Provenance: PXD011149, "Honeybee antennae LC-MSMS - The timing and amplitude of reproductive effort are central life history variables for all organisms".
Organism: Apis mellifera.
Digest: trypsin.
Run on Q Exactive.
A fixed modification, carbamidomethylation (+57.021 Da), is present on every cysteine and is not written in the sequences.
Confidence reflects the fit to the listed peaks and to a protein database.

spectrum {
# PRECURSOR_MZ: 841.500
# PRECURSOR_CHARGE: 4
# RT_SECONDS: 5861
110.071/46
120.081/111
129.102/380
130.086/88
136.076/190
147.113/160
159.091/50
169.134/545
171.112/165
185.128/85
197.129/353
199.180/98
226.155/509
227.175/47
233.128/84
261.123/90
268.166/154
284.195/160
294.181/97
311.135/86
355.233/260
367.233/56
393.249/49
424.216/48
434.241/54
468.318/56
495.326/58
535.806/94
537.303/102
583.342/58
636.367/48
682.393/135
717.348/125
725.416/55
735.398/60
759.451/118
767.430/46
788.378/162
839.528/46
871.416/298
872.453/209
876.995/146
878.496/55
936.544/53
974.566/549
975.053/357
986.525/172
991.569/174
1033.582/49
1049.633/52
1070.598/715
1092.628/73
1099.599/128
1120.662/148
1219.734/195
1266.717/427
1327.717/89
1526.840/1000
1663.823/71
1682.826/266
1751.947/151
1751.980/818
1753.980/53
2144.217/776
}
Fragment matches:
147.11  y1 +K
759.45  y6
1070.60  y9 +PVD
535.81  y9(2+)
1266.72  y11 +PV
1526.84  y13 +PY
1751.98  y15 +PK
974.57  y17(2+) +PV
2144.22  y19 +PV
171.11  b2 +VA
284.20  b3 +I
355.23  b4 +A
468.32  b5 +I
725.42  b7 +QE
1049.63  b10 +KPV
1120.66  b11 +A
1219.73  b12 +V
129.10  y1-18
130.09  y1-17
169.13  int. PV-28
185.13  int. AI
197.13  int. PV
226.16  int. KP
233.13  int. PY-28
261.12  int. PY
268.17  int. PVA
294.18  int. PVP
367.23  int. PVAV
393.25  int. VPVP
682.39  int. PVPKPY
136.08  immonium Y
Potential peptides: {"VAIAIQEKPVAVPVPVPKPYPVPVDRPYPVK": "very strong, 99%"}
Modifications: none | Formula: C162H260N38O39 | Calculated mass: 3361.9530 Da | Backbone bonds with an ion: 15 of 30 | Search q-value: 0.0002 | Protein: Cuticular protein precursor (409002, A0A7M6UWI2) | Residues: 49-79 | Species: Apis mellifera | Precursor neutral mass: 3361.971 Da | Residues whose order the peaks leave open: V1-A2, Q6-E7, K8-V10, P13-V14, P15-V16, P17-K18, P19-Y20, P21-V22, P23-D25, R26-V30